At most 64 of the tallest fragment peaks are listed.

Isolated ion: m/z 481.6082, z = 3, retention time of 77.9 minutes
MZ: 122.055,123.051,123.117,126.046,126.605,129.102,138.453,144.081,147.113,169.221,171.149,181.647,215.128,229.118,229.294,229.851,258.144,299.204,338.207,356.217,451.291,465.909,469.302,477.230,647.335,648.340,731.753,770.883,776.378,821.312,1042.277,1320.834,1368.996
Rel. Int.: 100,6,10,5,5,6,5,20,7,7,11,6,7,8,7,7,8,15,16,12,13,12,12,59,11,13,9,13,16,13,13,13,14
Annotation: y1 = 147.113 | y4 = 477.230 | y6 = 647.335 | y7 = 776.378 | b3 = 356.217 | b4 = 469.302 | y1-H2O = 129.102 | y2-H2O = 258.144 | b3-H2O = 338.207 | b4-H2O = 451.291
Peptide: EILLVVEAVSNEK
Assignment confidence: 99%
PTMs: none
Theoretical neutral mass: 1441.8028 Da
Error: -0.0 ppm
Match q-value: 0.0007
Neutral mass: 1441.803 Da

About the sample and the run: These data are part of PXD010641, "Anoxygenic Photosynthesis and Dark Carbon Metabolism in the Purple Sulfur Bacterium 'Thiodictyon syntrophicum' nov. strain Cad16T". Organism(s): Candidatus Thiodictyon syntrophicum str. Cad16. Conditions of this sample: strain: Cad16T; genome: GCA_002813775.1; material: cells from in situ dialysis bag culture; medium: autotrophic Pfennig's medium II; setting: Lake Cadagno chemocline, in situ. Proteolytic enzyme: trypsin. Fragmentation: HCD; instrument: Q Exactive.